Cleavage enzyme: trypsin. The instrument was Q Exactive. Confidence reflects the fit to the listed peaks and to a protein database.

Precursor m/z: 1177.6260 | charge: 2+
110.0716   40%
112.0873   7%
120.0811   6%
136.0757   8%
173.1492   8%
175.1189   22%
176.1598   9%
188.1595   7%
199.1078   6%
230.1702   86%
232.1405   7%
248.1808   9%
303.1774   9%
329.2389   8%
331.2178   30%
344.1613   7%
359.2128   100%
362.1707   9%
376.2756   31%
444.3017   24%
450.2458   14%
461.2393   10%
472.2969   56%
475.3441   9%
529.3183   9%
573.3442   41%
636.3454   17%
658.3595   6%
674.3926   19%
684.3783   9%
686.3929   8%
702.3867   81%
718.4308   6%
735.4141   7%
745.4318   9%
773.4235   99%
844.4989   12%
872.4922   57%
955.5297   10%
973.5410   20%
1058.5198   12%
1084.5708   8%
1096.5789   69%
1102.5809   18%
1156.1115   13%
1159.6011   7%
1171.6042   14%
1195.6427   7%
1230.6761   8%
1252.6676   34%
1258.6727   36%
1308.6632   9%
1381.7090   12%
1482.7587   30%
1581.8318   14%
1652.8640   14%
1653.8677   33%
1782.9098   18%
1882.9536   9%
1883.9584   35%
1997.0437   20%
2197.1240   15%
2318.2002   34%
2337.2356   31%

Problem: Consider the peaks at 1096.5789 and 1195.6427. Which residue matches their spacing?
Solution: The gap is 99.0638, which matches valine (V), residue mass 99.0684.

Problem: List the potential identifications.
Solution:
1. (tmt)-EITEAVTEGVPTYVSVFAGR	very strong, 99%

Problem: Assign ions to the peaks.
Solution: 112.0873: imm R-NH3, 120.0811: imm F, 136.0757: imm Y, 175.1189: y1+, 199.1078: int(PT), 230.1702: whole tag, 232.1405: y2+, 303.1774: y3+, 331.2178: a1+, 344.1613: int(PTY-H2O), 359.2128: b1+, 362.1707: int(PTY), 444.3017: a2+, 450.2458: y4+, 461.2393: int(VPTY), 472.2969: b2+, 573.3442: b3+, 636.3454: y6+, 674.3926: a4+, 684.3783: b4-H2O+, 702.3867: b4+, 735.4141: y7+, 745.4318: a5+, 773.4235: b5+, 844.4989: a6+, 872.4922: b6+, 955.5297: b7-H2O+, 973.5410: b7+, 1084.5708: b8-H2O+, 1096.5789: y10+, 1102.5809: b8+, 1159.6011: b9+, 1195.6427: y11+, 1230.6761: a10+, 1252.6676: y12+, 1258.6727: b10+, 1381.7090: y13+, 1482.7587: y14+, 1581.8318: y15+, 1652.8640: y16+, 1882.9536: y18+

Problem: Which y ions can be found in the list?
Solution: y1, y2, y3, y4, y6, y7, y10, y11, y12, y13, y14, y15, y16 and y18.

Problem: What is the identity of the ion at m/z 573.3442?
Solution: The peak at m/z 573.3442 belongs to b3+, i.e. the first 3 residues (EIT), charge 1+.